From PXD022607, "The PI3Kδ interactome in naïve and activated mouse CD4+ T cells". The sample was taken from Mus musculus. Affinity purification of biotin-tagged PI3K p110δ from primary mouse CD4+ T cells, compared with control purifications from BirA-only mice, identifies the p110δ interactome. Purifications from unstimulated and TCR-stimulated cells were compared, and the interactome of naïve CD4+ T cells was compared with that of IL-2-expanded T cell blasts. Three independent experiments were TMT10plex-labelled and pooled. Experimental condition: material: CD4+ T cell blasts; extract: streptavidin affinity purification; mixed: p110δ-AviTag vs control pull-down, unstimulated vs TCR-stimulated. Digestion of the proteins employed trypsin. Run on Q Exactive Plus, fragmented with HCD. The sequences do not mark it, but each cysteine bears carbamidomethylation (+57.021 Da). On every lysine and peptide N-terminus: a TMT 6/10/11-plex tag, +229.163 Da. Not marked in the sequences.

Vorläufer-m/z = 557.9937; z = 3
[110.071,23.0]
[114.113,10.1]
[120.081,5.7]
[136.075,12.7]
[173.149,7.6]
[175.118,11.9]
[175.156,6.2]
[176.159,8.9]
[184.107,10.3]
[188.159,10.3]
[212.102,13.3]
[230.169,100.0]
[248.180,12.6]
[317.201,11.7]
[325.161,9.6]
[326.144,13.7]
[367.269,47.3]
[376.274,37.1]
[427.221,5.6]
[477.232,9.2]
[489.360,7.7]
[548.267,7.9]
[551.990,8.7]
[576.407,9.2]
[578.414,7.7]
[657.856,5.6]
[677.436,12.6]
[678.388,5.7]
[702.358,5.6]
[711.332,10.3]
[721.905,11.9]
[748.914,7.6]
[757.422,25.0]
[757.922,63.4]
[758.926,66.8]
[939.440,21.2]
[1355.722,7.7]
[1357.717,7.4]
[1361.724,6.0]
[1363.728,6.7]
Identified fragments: y1 +K at 376.274, y2 2+ +K at 367.269, y7 2+ at 678.388, b1 +S at 317.201, b2 +C at 477.232, b3 +A at 548.267, b4 +Y at 711.332, b6 +LD at 939.440, p-H2O 3+ at 551.990, imm. Y at 136.075, intact tag at 230.169
Peptide call: SCAYLDKK
ID confidence: 99%
Error: -2.5 ppm; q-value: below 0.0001; Protein match: RING-type E3 ubiquitin-protein ligase PPIL2 (Ppil2, Q9D787); Residues: 386-393